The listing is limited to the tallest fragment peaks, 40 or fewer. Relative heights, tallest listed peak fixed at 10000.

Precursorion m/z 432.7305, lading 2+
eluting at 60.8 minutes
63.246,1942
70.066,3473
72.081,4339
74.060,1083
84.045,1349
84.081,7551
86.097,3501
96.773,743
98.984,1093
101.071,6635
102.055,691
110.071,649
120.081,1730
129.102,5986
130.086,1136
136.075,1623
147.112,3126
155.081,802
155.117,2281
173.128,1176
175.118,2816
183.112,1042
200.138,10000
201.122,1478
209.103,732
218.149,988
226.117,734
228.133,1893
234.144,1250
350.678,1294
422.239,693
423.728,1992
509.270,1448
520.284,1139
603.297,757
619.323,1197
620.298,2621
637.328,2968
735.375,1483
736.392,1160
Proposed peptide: [Carbamidomethyl]-AVQSFQK
Match confidence: moderate
Observed mass: 863.446 Da
Fragment assignments: 147.11 (y1) | 422.24 (y3) | 509.27 (y4) | 637.33 (y5) | 736.39 (y6) | 228.13 (b2) | 129.10 (y1-H2O) | 130.09 (y1-NH3) | 619.32 (y5-H2O) | 620.30 (y5-NH3) | 101.07 (a1) | 200.14 (a2) | 423.73 (precursor-H2O++) | 72.08 (imm. V) | 84.05 (imm. Q-NH3) | 84.08 (imm. K-NH3) | 120.08 (imm. F)

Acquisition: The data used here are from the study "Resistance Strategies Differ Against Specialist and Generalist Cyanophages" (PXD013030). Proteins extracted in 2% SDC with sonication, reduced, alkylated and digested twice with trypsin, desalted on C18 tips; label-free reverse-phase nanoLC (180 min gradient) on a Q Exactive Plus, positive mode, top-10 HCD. Sample details: organism: Synechococcus; treatment: cyanophage infection. Digestion of the proteins employed trypsin. Fragmented by HCD.